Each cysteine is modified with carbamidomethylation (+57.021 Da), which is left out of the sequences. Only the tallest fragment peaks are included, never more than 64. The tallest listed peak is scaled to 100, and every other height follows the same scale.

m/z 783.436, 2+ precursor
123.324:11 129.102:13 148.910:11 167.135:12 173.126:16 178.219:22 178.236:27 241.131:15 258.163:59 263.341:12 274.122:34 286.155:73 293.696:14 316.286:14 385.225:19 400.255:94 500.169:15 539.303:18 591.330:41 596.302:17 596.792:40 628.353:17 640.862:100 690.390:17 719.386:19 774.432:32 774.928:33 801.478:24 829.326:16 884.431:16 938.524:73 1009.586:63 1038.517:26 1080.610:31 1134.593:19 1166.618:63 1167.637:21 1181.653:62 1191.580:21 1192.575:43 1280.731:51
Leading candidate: WVVTAAHCIKPGVK 99%
Assignments:
- 129.102: y1-18
- 258.163: a2
- 274.122: internal CI
- 286.155: b2
- 385.225: b3
- 400.255: y4
- 539.303: b5-18
- 591.330: y11^2+
- 628.353: b6
- 640.862: y12^2+
- 690.390: y13^2+
- 774.432: p-18^2+
- 774.928: p-17^2+
- 801.478: y7
- 938.524: y8
- 1038.517: b9
- 1080.610: y10
- 1166.618: b10
- 1181.653: y11
- 1280.731: y12

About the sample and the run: Digested with trypsin. Instrument: Orbitrap Fusion Lumos; fragmentation: HCD.